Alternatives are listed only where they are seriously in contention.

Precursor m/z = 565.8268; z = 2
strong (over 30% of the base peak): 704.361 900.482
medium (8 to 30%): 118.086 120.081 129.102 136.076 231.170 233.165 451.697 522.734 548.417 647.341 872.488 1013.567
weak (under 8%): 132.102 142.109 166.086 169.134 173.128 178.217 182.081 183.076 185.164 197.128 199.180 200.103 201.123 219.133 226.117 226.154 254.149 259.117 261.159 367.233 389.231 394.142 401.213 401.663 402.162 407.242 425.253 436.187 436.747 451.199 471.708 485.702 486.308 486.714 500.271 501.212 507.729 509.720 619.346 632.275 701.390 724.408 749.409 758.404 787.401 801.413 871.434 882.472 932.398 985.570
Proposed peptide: KEEIFGPVLV 99%
PTMs: none
Elemental formula: C54H87N11O15
Calculated monoisotopic mass: 1129.6383 Da
Precursor mass error: +0.7 ppm
Intensity explained: 57%
Backbone bonds with an ion: 6 of 9
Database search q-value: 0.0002
Protein match: Methylmalonate-semialdehyde/malonate-semialdehyde dehydrogenase [acylating], mitochondrial (ALDH6A1, Q02252)
Organism: Homo sapiens
Order not fixed by the main ion series: K1-I4
Marked peaks: y1 at 118.086, imm(F) at 120.081, int. PV-CO at 169.134, int. PV at 197.128, y2 at 231.170, int. IF-CO at 233.165, int. GPV at 254.149, int. IF at 261.159, int. GPVL at 367.233, b7++ at 401.213, b4 at 500.271, a5 at 619.346, b5 at 647.341, b6 at 704.361, b7 at 801.413, a8 at 872.488, b8-H2O at 882.472, b8 at 900.482, a9 at 985.570, b9 at 1013.567

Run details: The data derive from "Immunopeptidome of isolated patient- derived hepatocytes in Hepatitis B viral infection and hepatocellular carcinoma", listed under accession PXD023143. This sample is of Homo sapiens origin. These peptides were analyzed without prior protease digestion. Instrument: Orbitrap Fusion Lumos; fragmentation: HCD.